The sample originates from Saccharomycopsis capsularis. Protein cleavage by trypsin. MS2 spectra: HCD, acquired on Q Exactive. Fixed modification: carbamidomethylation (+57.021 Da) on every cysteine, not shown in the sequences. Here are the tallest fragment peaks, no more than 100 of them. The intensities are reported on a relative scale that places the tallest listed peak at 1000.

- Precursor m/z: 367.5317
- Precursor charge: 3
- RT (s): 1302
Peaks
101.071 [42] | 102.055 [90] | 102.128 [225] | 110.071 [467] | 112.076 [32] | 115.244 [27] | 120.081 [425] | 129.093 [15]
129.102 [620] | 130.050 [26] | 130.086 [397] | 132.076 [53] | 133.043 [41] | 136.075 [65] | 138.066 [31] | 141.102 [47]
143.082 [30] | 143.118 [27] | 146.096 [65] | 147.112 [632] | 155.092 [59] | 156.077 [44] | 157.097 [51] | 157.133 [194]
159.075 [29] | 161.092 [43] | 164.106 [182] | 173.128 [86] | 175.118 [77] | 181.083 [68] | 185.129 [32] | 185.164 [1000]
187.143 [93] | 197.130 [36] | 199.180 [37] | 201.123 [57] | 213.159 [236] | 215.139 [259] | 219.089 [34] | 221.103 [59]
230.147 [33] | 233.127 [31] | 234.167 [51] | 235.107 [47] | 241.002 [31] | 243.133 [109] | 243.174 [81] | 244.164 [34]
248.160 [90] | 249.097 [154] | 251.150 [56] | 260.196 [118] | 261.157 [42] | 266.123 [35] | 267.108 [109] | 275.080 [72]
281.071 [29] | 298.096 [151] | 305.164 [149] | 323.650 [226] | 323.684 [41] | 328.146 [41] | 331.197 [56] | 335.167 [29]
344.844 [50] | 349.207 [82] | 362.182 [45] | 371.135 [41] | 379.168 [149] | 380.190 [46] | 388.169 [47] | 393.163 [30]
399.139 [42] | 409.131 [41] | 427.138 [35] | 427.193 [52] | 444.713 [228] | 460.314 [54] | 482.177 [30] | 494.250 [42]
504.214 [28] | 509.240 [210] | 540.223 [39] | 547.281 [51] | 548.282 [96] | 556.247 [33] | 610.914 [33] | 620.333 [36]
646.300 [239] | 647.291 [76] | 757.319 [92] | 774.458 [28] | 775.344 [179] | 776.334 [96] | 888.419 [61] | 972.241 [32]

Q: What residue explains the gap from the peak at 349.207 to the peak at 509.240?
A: The residue mass of cysteine (C) with carbamidomethylation is 160.031, which matches the gap of 160.033.

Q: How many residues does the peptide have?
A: It has 9 residues.

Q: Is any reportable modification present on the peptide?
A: The answer is no.

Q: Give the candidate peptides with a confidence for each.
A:
#1 IVLEHCTTK (confidence 99%)

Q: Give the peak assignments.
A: [(102.055, "imm E"), (110.071, "imm H"), (129.102, "y1-H2O"), (130.086, "y1-NH3"), (133.043, "imm C(cam)"), (147.112, "y1"), (185.164, "a2"), (213.159, "b2"), (215.139, "int(LE-CO)"), (230.147, "y2-H2O"), (243.133, "int(LE)"), (248.160, "y2"), (249.097, "int(EH-H2O)"), (267.108, "int(EH)"), (298.096, "int(HC)"), (323.650, "y5 2+"), (331.197, "y3-H2O"), (349.207, "y3"), (362.182, "int(LEH-H2O)"), (379.168, "y6-H2O 2+"), (380.190, "int(LEH)"), (388.169, "y6 2+"), (409.131, "int(EHC-H2O)"), (427.138, "int(EHC)"), (444.713, "y7 2+"), (494.250, "y8 2+"), (509.240, "y4"), (540.223, "int(LEHC)"), (646.300, "y5"), (757.319, "y6-H2O"), (775.344, "y6"), (888.419, "y7")]

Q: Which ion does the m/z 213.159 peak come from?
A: What appears at m/z 213.159 is b2, namely the first 2 residues (IV), charge 1+.

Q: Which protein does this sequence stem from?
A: dihydroorotase (DASC09_038630, A0AAV5QQV9, Saccharomycopsis crataegensis), residues 185 to 193.

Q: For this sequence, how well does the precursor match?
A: Referenced to the computed m/z of 367.5305, the error is +3.3 ppm.

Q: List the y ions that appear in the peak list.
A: y1, y2, y3, y4, y5, y6, y7 and y8.